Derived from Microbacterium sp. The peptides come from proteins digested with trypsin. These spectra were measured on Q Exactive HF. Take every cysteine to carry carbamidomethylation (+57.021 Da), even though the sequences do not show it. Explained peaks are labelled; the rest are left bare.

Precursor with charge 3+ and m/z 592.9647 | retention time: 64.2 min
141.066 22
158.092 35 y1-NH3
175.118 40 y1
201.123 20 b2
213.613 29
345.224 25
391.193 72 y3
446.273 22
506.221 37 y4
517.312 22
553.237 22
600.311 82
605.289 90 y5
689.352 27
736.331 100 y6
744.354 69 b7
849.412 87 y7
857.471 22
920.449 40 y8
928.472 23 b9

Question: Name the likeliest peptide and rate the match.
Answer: ISGKDDQIALMVDSER (very high)

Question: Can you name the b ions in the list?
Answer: b2, b7 and b9.